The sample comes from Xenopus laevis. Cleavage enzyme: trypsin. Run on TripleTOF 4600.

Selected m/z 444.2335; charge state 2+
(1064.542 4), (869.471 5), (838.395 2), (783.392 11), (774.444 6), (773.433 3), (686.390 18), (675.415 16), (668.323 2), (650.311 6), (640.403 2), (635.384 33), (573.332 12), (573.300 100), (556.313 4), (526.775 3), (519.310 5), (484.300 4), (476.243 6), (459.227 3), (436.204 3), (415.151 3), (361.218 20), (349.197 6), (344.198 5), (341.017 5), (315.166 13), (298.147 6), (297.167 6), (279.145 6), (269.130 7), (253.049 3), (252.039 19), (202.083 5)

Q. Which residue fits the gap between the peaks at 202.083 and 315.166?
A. Peak-to-peak difference 113.083; matches leucine or isoleucine (L/I), residue mass 113.084.

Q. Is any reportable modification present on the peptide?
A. No, nothing to report.

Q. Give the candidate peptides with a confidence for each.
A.
- NSLPDSVR | 98%

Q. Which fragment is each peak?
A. 202.083 b2 | 315.166 b3 | 344.198 y3-NH3 | 361.218 y3 | 459.227 y4-NH3 | 476.243 y4 | 573.300 y5 | 686.390 y6

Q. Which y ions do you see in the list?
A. y3, y4, y5 and y6.

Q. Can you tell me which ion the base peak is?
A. m/z 573.300 = y5; the last 5 residues (PDSVR), charge 1+.

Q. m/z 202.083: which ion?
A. mz=202.083; ion=b2; description=the first 2 residues (NS), charge 1+

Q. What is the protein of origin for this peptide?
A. Eukaryotic translation initiation factor 6 (eif6, Q6GR45), residues 86 to 93.